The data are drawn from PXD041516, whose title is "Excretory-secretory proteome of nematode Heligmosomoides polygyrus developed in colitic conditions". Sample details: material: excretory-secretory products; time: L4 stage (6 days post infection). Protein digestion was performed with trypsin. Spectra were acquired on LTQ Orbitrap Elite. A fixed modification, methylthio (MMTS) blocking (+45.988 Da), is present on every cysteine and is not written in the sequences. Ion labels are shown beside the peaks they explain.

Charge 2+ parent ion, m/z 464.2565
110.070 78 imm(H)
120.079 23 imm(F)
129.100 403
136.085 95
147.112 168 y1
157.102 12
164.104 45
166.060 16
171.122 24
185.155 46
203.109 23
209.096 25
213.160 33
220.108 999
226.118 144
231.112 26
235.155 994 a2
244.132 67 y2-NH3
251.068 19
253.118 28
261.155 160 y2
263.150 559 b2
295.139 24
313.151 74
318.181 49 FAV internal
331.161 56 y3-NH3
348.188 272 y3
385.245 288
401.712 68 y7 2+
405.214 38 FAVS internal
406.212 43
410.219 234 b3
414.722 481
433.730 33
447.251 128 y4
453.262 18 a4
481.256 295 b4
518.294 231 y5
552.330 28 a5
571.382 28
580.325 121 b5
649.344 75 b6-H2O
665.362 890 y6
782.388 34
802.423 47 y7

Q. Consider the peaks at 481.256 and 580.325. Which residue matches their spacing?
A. The residue matching the gap of 99.069 is valine (V), residue mass 99.068.

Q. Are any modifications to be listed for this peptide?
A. Affirmative: an acetaldehyde adduct on the N-terminus.

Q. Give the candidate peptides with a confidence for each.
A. [Delta:H(2)C(2)]-VHFAVSNK
Match probability: 0.90

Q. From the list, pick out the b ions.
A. b2, b3, b4 and b5.

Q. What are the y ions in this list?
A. y1, y2, y3, y4, y5, y6 and y7.